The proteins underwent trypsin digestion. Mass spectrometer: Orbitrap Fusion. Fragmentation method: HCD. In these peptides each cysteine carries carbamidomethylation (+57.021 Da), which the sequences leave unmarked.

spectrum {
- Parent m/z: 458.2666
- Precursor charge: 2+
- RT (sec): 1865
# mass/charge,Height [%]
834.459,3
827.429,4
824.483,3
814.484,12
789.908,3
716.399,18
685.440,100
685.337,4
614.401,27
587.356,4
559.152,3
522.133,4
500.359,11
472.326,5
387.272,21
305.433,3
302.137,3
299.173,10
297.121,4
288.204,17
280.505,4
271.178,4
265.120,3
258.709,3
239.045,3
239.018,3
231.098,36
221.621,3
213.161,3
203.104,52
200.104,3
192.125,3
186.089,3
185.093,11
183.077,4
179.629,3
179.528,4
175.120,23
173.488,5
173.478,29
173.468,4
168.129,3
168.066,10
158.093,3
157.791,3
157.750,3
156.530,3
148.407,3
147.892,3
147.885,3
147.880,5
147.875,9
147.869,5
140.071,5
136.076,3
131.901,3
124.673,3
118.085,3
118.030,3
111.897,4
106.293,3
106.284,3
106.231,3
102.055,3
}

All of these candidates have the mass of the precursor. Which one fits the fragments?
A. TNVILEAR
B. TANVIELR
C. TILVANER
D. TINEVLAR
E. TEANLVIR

Select E (TEANLVIR). Per candidate, the matched b and y ions number 2 for A, 3 for B, 2 for C, 3 for D and 9 for E.

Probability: 99%
Peaks accounted for:
mz,ion
175.120,y1+
288.204,y2+
387.272,y3+
500.359,y4+
614.401,y5+
685.440,y6+
814.484,y7+
231.098,b2+
302.137,b3+
158.093,y1-NH3+
271.178,y2-NH3+
203.104,a2+
186.089,int(AN)
213.161,int(LV)
299.173,int(ANL)
102.055,imm(E)